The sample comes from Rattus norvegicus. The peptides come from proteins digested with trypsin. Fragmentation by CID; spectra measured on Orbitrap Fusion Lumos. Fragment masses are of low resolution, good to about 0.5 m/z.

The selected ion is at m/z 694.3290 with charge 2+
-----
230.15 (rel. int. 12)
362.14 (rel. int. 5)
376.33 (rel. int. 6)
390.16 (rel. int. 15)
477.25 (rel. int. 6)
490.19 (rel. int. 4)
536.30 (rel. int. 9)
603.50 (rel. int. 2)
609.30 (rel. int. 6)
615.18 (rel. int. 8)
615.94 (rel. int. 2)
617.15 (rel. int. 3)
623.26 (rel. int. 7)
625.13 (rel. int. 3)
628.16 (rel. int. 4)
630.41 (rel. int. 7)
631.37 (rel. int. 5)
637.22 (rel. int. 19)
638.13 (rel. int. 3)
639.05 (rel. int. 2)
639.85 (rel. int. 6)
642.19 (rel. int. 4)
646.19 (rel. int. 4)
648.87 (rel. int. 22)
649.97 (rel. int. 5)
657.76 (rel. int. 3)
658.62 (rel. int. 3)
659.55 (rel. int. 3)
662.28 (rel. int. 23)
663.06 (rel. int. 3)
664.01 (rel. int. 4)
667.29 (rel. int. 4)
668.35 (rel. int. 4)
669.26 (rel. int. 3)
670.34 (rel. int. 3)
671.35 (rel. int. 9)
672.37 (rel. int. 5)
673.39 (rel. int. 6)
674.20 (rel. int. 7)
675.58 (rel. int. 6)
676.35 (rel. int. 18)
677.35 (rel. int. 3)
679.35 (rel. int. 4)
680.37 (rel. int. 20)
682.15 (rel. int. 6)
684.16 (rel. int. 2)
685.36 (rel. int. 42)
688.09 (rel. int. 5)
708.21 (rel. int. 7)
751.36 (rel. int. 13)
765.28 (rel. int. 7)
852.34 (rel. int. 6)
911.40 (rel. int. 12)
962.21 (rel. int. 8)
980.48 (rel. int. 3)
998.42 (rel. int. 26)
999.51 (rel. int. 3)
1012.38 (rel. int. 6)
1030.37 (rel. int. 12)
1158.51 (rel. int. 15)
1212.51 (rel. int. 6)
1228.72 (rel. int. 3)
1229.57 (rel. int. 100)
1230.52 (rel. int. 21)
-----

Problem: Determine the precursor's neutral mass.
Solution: Multiplying (m/z − 1.00728) by 2 gives a neutral mass of 1386.643 Da.

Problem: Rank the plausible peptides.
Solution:
1. [+229.1629]-C[+57.0215]SC[+57.0215]AGSC[+57.0215]K[+229.1629] (prob. 0.99)

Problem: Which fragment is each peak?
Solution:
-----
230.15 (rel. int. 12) unknown
362.14 (rel. int. 5) a1
376.33 (rel. int. 6) unknown
390.16 (rel. int. 15) b1
477.25 (rel. int. 6) b2
490.19 (rel. int. 4) unknown
536.30 (rel. int. 9) y2
603.50 (rel. int. 2) unknown
609.30 (rel. int. 6) a3
615.18 (rel. int. 8) unknown
615.94 (rel. int. 2) unknown
617.15 (rel. int. 3) unknown
623.26 (rel. int. 7) y3
625.13 (rel. int. 3) unknown
628.16 (rel. int. 4) unknown
630.41 (rel. int. 7) unknown
631.37 (rel. int. 5) unknown
637.22 (rel. int. 19) b3
638.13 (rel. int. 3) b3 iso1
639.05 (rel. int. 2) unknown
639.85 (rel. int. 6) unknown
642.19 (rel. int. 4) unknown
646.19 (rel. int. 4) unknown
648.87 (rel. int. 22) unknown
649.97 (rel. int. 5) unknown
657.76 (rel. int. 3) unknown
658.62 (rel. int. 3) unknown
659.55 (rel. int. 3) unknown
662.28 (rel. int. 23) y4-H2O
663.06 (rel. int. 3) unknown
664.01 (rel. int. 4) unknown
667.29 (rel. int. 4) unknown
668.35 (rel. int. 4) unknown
669.26 (rel. int. 3) unknown
670.34 (rel. int. 3) unknown
671.35 (rel. int. 9) unknown
672.37 (rel. int. 5) unknown
673.39 (rel. int. 6) unknown
674.20 (rel. int. 7) unknown
675.58 (rel. int. 6) unknown
676.35 (rel. int. 18) unknown
677.35 (rel. int. 3) unknown
679.35 (rel. int. 4) unknown
680.37 (rel. int. 20) y4
682.15 (rel. int. 6) unknown
684.16 (rel. int. 2) unknown
685.36 (rel. int. 42) parent-H2O^2
688.09 (rel. int. 5) unknown
708.21 (rel. int. 7) b4
751.36 (rel. int. 13) y5
765.28 (rel. int. 7) b5
852.34 (rel. int. 6) b6
911.40 (rel. int. 12) y6
962.21 (rel. int. 8) unknown
980.48 (rel. int. 3) y7-H2O
998.42 (rel. int. 26) y7
999.51 (rel. int. 3) y7 iso1
1012.38 (rel. int. 6) b7
1030.37 (rel. int. 12) unknown
1158.51 (rel. int. 15) unknown
1212.51 (rel. int. 6) unknown
1228.72 (rel. int. 3) unknown
1229.57 (rel. int. 100) unknown
1230.52 (rel. int. 21) unknown
-----

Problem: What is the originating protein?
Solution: Metallothionein-2 (Mt2, P04355), residues 13 to 20; number of other genes with the same peptide: 1.

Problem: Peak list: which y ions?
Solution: y2, y3, y4, y5, y6 and y7.

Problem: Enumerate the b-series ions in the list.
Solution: b1, b2, b3, b4, b5, b6 and b7.